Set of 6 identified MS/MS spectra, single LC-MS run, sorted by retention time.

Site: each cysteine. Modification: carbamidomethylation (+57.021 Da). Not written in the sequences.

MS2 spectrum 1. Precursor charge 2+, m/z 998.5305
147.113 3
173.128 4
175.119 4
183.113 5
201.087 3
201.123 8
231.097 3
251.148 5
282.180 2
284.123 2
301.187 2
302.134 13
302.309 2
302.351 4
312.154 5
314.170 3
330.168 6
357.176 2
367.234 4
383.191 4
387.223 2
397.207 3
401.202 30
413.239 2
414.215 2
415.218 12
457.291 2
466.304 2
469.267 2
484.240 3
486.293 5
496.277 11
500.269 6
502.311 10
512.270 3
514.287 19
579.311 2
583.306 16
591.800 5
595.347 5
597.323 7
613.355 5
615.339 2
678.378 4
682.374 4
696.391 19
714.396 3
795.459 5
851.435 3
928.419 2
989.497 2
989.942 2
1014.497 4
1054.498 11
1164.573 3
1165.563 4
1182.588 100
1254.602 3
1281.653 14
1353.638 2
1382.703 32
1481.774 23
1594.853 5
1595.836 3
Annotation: y10 at 1182.588, y12 at 1382.703, b4 at 401.202, y13 at 1481.774, b7-18 at 696.391, b5 at 514.287, y11 at 1281.653, int(TEA) at 302.134, int(TEAI) at 415.218, b5-18 at 496.277, y4 at 502.311, b2 at 201.123, b3 at 330.168, a5 at 486.293, y14 at 1594.853, y10^2 at 591.800, b2-18 at 183.113, b6 at 613.355, b3-18 at 312.154, b6-18 at 595.347, b8-18 at 795.459, a2 at 173.128, b4-18 at 383.191, y10-17 at 1165.563, y8 at 1014.497, b7 at 714.396, int(EAI) at 314.170, int(TE) at 231.097, int(EA) at 201.087, y10-18 at 1164.573, y7 at 851.435, y1 at 147.113, int(TEA-18) at 284.123, int(EAIV) at 413.239
Candidate peptides:
1) VTEAIVTVPAYFSDAQRK picked at isotope +1 (prob. 99%)
Elemental formula: C90H143N23O28 | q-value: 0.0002 | Protein's organism: Giardia duodenalis | Measured neutral mass: 1995.046 Da (M+1 peak) | Residues the ladder does not order: V1-T2, P9-A10, F12-D14, A15-R17

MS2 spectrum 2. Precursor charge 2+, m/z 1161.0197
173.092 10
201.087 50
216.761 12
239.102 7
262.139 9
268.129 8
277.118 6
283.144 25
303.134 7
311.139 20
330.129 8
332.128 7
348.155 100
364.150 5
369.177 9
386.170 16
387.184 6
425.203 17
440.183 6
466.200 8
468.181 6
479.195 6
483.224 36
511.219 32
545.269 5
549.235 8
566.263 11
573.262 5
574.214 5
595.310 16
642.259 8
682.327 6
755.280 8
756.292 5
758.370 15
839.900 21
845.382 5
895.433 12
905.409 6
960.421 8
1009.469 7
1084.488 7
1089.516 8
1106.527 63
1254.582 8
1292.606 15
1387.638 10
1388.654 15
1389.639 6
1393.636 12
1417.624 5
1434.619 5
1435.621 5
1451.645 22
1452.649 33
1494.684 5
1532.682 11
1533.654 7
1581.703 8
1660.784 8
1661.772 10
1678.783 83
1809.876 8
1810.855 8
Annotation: b3 at 348.155, y14 at 1678.783, y9 at 1106.527, b2 at 201.087, a4 at 483.224, b4 at 511.219, int(FY-28) at 283.144, y14^2 at 839.900, int(FY) at 311.139, y3 at 425.203, y5 at 595.310, y10 at 1292.606, y6 at 758.370, y7 at 895.433, y14-17 at 1661.772, a2 at 173.092, y2 at 262.139, b5 at 642.259, y14-18 at 1660.784, y8 at 1009.469, int(YMPS) at 479.195, int(PSTT) at 387.184, int(PNHYGI) at 682.327, int(EF) at 277.118, int(EFY) at 440.183, y15^2 at 905.409, y12 at 1494.684
Candidate peptides:
1) AEFYMPSTTWPNHYGIYDK picked at isotope +1 (prob. 99%)
Elemental formula: C109H146N24O31S | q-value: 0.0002 | Protein's organism: Giardia duodenalis | Measured neutral mass: 2320.025 Da (M+1 peak) | Residues the ladder does not order: A1-E2, P6-S7, G15-I16, D18-K19

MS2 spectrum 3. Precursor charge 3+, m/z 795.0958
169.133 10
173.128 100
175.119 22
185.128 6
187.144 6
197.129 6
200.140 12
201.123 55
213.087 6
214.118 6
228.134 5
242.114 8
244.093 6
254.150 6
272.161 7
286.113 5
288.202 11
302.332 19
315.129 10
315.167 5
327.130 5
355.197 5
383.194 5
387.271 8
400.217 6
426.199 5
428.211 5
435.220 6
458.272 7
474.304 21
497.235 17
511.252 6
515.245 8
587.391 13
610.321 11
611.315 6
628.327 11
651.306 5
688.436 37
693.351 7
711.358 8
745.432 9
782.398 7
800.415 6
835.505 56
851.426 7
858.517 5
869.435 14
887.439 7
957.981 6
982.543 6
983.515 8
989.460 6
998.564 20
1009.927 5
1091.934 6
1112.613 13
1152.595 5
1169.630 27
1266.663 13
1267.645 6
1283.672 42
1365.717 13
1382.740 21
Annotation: a2 at 173.128, y7 at 835.505, b2 at 201.123, y11 at 1283.672, y6 at 688.436, y10 at 1169.630, y1 at 175.119, y4 at 474.304, y12 at 1382.740, y8 at 998.564, b6-18 at 497.235, b10-18 at 869.435, y12-17 at 1365.717, y9 at 1112.613, y5 at 587.391, b7 at 628.327, b7-18 at 610.321, y2 at 288.202, int(AGDA) at 315.129, y3 at 387.271, b6 at 515.245, b3 at 272.161, b9-18 at 782.398, b10 at 887.439, int(VN) at 214.118, int(AGD) at 244.093, b3-18 at 254.150, b9 at 800.415, int(AI) at 185.128, y10-17 at 1152.595, b5-18 at 426.199, int(VAG) at 228.134, int(NGN) at 286.113
Candidate peptides:
1) TVAGDAITASIVNGNYFTLSVLR picked at isotope +1 (prob. 99%)
Elemental formula: C106H172N28O34 | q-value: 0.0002 | Measured neutral mass: 2382.266 Da (M+1 peak) | Residues the ladder does not order: T1-V2, G4-A6, T8-A9

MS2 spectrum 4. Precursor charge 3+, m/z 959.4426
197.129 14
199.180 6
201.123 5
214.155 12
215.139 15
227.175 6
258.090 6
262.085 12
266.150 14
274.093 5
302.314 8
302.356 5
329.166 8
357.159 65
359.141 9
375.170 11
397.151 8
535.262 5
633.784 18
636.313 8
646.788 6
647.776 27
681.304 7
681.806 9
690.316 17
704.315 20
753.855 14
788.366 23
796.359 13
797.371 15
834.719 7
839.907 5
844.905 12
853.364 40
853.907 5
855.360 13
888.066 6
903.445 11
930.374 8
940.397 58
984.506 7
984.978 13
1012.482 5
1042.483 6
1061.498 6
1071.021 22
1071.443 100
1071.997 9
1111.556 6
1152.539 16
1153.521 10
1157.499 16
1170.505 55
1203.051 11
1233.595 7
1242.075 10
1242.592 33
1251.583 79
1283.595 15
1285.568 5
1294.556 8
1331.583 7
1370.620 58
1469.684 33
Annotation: y9 at 1071.443, y22^2 at 1251.583, b3-18 at 357.159, y8 at 940.397, y12 at 1370.620, y10 at 1170.505, y7 at 853.364, y22-18^2 at 1242.592, y13 at 1469.684, b11^2 at 647.776, b14-18^2 at 788.366, b12^2 at 704.315, y11-17^2 at 633.784, y20^2 at 1152.539, b10 at 1157.499, y11 at 1283.595, b2 at 215.139, b14^2 at 797.371, b2-18 at 197.129, b13^2 at 753.855, y6 at 796.359, b15-18^2 at 844.905, int(TC) at 262.085, y21^2 at 1203.051, b3 at 375.170, b16^2 at 903.445, int(TCP) at 359.141, b11 at 1294.556, y5 at 636.313, b8 at 930.374, y22^3 at 834.719, y23^2 at 1331.583, int(CP) at 258.090, y23^3 at 888.066, y18^2 at 1042.483, b18^2 at 1012.482, int(SL) at 201.123, y4 at 535.262, b15^2 at 853.907
Candidate peptides:
1) LTCPTYGDLNHLVSLVMSGCTSCLR and a sodium ion in place of a proton (+21.982 Da), position not fixed by the fragments (prob. 90%)
Protein's organism: Giardia duodenalis | Measured neutral mass: 2875.306 Da

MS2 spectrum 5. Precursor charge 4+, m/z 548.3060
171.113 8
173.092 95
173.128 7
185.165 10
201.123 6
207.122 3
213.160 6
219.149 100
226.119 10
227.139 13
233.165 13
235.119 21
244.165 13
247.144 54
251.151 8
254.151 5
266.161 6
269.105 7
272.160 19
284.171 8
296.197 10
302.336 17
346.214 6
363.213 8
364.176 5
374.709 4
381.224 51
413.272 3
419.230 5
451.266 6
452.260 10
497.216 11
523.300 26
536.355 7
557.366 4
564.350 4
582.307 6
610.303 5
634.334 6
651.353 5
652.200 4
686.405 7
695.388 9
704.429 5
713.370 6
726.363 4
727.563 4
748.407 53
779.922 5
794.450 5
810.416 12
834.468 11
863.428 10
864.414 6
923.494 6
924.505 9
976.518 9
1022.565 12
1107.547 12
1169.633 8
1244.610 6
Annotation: int(VF-28) at 219.149, b2 at 173.092, int(VF) at 247.144, y7 at 748.407, y3 at 381.224, y5 at 523.300, int(PH) at 235.119, b3 at 272.160, a3 at 244.165, y10 at 1107.547, int(HMID) at 497.216, y8 at 863.428, int(VL-28) at 185.165, y4 at 452.260, int(PQ) at 226.119, y9 at 976.518, y2 at 284.171, int(AV) at 171.113, y3-18 at 363.213, int(LH) at 251.151, int(HM) at 269.105, int(LS-28) at 173.128, y2-18 at 266.161, y11 at 1244.610, int(LS) at 201.123, int(VFV) at 346.214, y6-17 at 634.334, int(VL) at 213.160, int(SLLH) at 451.266, y6 at 651.353, b4 at 419.230, b3-18 at 254.151, y7^2 at 374.709, int(PH-28) at 207.122, int(VLSL) at 413.272
Candidate peptides:
1) TAVFVLSLLHMIDPQAAPHK picked at isotope +2 (prob. 99%)
Elemental formula: C101H162N26O26S | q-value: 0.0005 | Protein's organism: Giardia duodenalis | Measured neutral mass: 2189.195 Da (M+2 peak) | Residues the ladder does not order: T1-A2, V5-L9, H19-K20

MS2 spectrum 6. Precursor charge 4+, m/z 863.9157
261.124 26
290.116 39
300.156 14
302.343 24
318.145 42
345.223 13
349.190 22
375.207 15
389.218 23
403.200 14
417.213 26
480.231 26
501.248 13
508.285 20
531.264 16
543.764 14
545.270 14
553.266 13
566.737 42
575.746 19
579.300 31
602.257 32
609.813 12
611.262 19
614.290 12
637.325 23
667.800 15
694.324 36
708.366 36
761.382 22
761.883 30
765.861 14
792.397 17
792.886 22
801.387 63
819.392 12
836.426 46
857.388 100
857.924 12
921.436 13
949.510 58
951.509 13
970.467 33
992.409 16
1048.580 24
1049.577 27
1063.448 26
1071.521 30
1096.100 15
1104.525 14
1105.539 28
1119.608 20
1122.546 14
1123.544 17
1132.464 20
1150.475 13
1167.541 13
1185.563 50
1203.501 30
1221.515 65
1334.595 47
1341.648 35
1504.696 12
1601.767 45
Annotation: y7 at 857.388, b11 at 1221.515, y14^2 at 801.387, y10 at 1185.563, b12 at 1334.595, y14 at 1601.767, b10-18^2 at 566.737, int(PYG) at 318.145, int(TMG) at 290.116, y6 at 694.324, y12 at 1341.648, y8 at 970.467, b11-18^2 at 602.257, y5 at 579.300, b11-18 at 1203.501, y9 at 1071.521, int(PYGV) at 417.213, b9 at 1063.448, int(PY) at 261.124, y4 at 480.231, y3 at 349.190, b10-18 at 1132.464, b10^2 at 575.746, b11^2 at 611.262, b8 at 992.409, b12^2 at 667.800, b14-18^2 at 765.861, int(LTMG) at 403.200, b4 at 501.248, b10 at 1150.475, y10-18 at 1167.541, y13 at 1504.696, y15^2 at 857.924
Candidate peptides:
1) LSHYFNDDASALLTMGLPYGVNTLYDVMMAK picked at isotope +2 (prob. 99%)
Elemental formula: C155H236N36O47S3 | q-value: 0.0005 | Measured neutral mass: 3451.634 Da (M+2 peak) | Residues the ladder does not order: L1-Y4, F5-D8, L13-G16, G20-V21, M29-K31

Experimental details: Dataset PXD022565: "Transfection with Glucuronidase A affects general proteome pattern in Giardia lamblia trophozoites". Material from Giardia duodenalis assemblage B was analysed. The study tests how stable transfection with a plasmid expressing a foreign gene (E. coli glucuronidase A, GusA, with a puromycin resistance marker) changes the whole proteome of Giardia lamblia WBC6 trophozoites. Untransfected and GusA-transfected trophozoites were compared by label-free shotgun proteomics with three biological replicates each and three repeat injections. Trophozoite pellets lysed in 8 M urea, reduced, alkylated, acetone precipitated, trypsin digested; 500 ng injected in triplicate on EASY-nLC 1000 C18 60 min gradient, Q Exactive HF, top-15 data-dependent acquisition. Sample details: strain: WBC6; material: trophozoites; genotype: wild type (untransfected); medium: modified TYI-S-33. The proteins had been digested by trypsin. Mass spectrometer Q Exactive HF, fragmentation HCD.